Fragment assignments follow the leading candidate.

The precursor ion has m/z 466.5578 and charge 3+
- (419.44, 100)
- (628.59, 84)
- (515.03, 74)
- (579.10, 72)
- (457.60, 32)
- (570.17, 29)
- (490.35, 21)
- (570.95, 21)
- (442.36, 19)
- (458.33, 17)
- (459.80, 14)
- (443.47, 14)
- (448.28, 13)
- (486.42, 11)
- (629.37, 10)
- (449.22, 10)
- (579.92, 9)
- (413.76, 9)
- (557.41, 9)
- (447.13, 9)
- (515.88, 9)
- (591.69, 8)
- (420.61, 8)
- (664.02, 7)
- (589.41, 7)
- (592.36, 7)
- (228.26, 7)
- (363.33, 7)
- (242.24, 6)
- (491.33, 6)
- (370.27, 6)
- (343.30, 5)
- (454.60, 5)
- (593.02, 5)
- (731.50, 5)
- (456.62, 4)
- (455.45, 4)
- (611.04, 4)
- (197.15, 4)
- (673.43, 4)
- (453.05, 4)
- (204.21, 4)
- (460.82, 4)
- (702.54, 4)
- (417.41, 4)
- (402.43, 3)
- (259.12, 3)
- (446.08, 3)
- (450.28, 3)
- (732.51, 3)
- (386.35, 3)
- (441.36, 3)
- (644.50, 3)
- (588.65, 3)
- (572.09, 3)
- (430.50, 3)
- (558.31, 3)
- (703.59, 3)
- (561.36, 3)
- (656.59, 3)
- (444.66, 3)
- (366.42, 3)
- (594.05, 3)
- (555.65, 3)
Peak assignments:
486.42,y9(2+)
515.03,y10(2+) +G
579.10,y11(2+) +Q
628.59,y12(2+) +V
419.44,y12(3+)
242.24,b3 +AAV
370.27,b4 +Q
673.43,b7 +GMD
ID: AAVQGMDGHELGGR - 0.99
Molecular formula: C56H92N20O20S | Monoisotopic mass: 1396.6517 Da | Error: -0.1 ppm | Explained intensity: 46% | Bonds covered: 5 of 13 | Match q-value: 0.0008 | Precursor neutral mass: 1396.652 Da | Order not shown by the fragments: M6-D7, G8-R14

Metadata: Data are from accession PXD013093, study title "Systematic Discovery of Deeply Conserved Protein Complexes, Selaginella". Material from Selaginella moellendorffii was analysed. Sample conditions: run type: fraction series; material: green tissue; extract: native protein extract, size exclusion chromatography; fraction: SEC fraction 30. Protease used: trypsin. Spectrometer: Orbitrap Fusion Lumos. Fragment masses are of low resolution, good to about 0.5 m/z.